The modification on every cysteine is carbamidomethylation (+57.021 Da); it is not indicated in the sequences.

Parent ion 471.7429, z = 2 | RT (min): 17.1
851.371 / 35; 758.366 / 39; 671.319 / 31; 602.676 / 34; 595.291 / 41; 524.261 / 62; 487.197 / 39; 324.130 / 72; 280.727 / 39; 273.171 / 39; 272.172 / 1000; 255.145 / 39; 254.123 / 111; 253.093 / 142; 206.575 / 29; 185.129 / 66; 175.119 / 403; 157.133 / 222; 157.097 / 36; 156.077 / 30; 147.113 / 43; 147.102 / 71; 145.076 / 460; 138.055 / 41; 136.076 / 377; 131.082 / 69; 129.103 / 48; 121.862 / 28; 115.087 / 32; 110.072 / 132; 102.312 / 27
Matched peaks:
| m/z | ion |
|---|---|
| 175.12 | y1 |
| 272.17 | y2 |
| 524.26 | y4 |
| 595.29 | y5 |
| 758.37 | y6 |
| 185.13 | b2 |
| 671.32 | b6 |
| 255.15 | y2-NH3 |
| 254.12 | y4-NH3^2 |
| 157.13 | a2 |
| 253.09 | internal-HD |
| 324.13 | internal-AHD |
| 487.20 | internal-YAHD |
| 110.07 | immonium H |
| 136.08 | immonium Y |
Leading candidate: ALYAHDPR
Assignment confidence: very high, 98%
Molecular formula: C42H63N13O12
Monoisotopic mass: 941.4719 Da
Error: -0.7 ppm
Backbone bonds with an ion: 5 of 7
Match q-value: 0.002
Order not shown by the fragments: A1-L2, H5-D6

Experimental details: Organism(s): Oryza sativa. The sample: material: etiolated seedlings; treatment: ethylene; dose: 10 μL/L; time: 8 h ethylene, 2-day-old seedlings; extract: GFP-Trap immunoprecipitation. Protein cleavage by trypsin. Tandem mass spectra were obtained on Q Exactive.